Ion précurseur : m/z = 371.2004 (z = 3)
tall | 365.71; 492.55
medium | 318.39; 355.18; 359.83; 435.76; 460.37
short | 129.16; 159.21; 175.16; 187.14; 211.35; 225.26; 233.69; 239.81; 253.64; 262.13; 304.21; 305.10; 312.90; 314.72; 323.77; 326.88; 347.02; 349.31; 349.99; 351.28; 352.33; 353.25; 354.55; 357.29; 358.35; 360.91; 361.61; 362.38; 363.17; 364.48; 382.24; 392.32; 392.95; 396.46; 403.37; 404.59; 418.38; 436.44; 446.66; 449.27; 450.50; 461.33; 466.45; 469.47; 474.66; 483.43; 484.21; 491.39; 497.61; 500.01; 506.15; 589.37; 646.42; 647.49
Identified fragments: 175.16 is y1 +R, 304.21 is y2 +E, 460.37 is y4 +GV, 589.37 is y5 +E, 646.42 is y6 +G, 323.77 is y6^2, 392.32 is y7^2 +H, 435.76 is y8^2 +S, 492.55 is y9^2 +I, 466.45 is b4, 326.88 is b6^2 +GE, 355.18 is b7^2 +G, 469.47 is b9^2 +VE, 225.26 is b2-NH3, 461.33 is y4 isotope, 647.49 is y6 isotope
Match: KISHGEGVER (99%)
PTMs: none
Molecular formula: C46H78N16O16
Calculated mass: 1110.5782 Da
Precursor error: +1.1 ppm
Intensity explained: 43%
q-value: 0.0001
Observed mass: 1110.579 Da
Residues whose order the peaks leave open: none

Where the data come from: Protease: trypsin. MS2 resolution: low (0.5 m/z tolerance).